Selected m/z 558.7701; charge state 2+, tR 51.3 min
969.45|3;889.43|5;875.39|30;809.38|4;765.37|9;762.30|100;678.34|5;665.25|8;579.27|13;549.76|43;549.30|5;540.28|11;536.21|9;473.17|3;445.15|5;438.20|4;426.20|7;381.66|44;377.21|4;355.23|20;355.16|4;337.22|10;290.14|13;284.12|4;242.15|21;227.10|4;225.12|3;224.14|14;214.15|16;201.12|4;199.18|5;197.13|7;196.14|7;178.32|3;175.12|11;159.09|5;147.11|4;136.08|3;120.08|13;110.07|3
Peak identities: {"175.12": "y1", "290.14": "y2", "536.21": "y4", "665.25": "y5", "762.30": "y6", "381.66": "y6++", "875.39": "y7", "438.20": "y7++", "242.15": "b2", "355.23": "b3", "224.14": "b2-H2O", "225.12": "b2-NH3", "337.22": "b3-H2O", "809.38": "b7-H2O", "214.15": "a2", "549.76": "p-H2O++", "227.10": "internal PE", "473.17": "internal PEMD"}
What it could be:
  QLLPEMDDR (0.99)
Modifications: none
Chemical formula: C46H77N13O17S
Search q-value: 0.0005

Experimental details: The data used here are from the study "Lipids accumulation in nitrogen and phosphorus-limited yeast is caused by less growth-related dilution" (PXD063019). Species listed for the study: Yarrowia lipolytica and Rhodotorula toruloides. Cryomilled cells lysed in SDS, reduced, NEM-alkylated, methanol-chloroform precipitated, UPS2 spiked, LysC/trypsin digested, medium-pH reverse-phase fractionated into 24 fractions; label-free DDA on nLC-1200 with Orbitrap Fusion Lumos, 90-min gradient. Sample details: strain: IFO0880; material: cells; method: label-free data-dependent acquisition, Orbitrap Fusion Lumos. The protease here was trypsin. Fragmentation used: HCD.